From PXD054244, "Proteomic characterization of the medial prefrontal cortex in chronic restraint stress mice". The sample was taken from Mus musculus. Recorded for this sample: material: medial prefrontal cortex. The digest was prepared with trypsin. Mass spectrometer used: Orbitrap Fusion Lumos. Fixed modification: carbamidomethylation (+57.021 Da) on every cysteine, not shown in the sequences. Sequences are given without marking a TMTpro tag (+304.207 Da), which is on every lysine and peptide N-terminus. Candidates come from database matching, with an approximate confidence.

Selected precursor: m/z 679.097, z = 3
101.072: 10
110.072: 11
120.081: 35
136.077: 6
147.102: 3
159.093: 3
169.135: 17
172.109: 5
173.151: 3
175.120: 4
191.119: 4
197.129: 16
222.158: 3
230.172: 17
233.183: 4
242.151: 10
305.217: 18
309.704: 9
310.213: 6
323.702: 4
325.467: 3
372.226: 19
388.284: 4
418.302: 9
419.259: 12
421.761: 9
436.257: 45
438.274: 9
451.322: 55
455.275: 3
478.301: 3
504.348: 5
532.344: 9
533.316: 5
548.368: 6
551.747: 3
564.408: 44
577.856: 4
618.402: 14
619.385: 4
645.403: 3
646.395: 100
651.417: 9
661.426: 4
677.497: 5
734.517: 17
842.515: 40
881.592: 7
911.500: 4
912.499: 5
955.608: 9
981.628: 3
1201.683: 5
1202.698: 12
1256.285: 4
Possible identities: {"MPIPVIQAFGILK": "confident, 99%"}
Modified residues: only the fixed ones
Monoisotopic mass: 2034.2561 Da
Bond coverage: 10 of 12
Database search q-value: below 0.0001
Organism: Mus musculus
Precursor neutral mass: 2034.269 Da
Peaks accounted for:
- immonium Q, 101.072
- immonium F, 120.081
- internal PV-CO, 169.135
- internal PV, 197.129
- internal IQ, 242.151
- whole tag, 305.217
- internal IPV, 310.213
- b(1), 436.257
- internal PVIQ, 438.274
- y(1), 451.322
- b(2), 533.316
- y(2), 564.408
- a(3), 618.402
- b(3), 646.395
- y(3), 677.497
- y(4), 734.517
- b(5), 842.515
- y(5), 881.592
- b(6), 955.608